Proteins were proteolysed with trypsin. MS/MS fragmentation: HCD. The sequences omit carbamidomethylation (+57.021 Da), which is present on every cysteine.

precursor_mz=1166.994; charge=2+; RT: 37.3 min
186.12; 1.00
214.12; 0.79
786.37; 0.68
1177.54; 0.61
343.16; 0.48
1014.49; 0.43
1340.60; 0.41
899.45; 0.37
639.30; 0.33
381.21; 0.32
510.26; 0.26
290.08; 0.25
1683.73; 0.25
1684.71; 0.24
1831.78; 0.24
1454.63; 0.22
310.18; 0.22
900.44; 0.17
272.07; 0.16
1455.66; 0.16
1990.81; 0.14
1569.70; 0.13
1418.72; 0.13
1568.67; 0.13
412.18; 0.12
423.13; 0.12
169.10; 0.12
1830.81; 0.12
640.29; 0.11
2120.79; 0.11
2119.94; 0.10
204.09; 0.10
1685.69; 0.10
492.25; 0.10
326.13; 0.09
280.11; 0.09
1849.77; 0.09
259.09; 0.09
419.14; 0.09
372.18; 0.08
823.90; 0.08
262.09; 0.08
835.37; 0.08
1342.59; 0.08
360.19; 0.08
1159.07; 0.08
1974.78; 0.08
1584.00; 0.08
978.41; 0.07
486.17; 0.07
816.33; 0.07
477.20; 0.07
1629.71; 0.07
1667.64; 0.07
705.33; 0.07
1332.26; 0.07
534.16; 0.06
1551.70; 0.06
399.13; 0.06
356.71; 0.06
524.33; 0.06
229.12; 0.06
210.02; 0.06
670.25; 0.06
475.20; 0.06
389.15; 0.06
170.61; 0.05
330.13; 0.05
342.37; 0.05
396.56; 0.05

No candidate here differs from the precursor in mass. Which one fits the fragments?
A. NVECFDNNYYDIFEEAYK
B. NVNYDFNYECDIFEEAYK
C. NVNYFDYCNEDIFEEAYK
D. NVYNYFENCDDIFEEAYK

NVECFDNNYYDIFEEAYK, labeled A.

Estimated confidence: near certain
Peak assignments: 186.12 = a2; 214.12 = b2; 229.12 = internal VE; 259.09 = internal EE; 262.09 = internal EC-CO; 272.07 = internal EC-H2O; 290.08 = internal EC; 310.18 = y2; 326.13 = b3-NH3; 330.13 = internal EEA; 343.16 = b3; 381.21 = y3; 389.15 = internal VEC; 423.13 = internal CFD; 477.20 = internal FEEA; 486.17 = b4-NH3; 492.25 = y4-H2O; 510.26 = y4; 639.30 = y5; 786.37 = y6; 899.45 = y7; 1014.49 = y8; 1177.54 = y9; 1340.60 = y10; 1454.63 = y11; 1568.67 = y12; 1683.73 = y13; 1830.81 = y14; 1990.81 = y15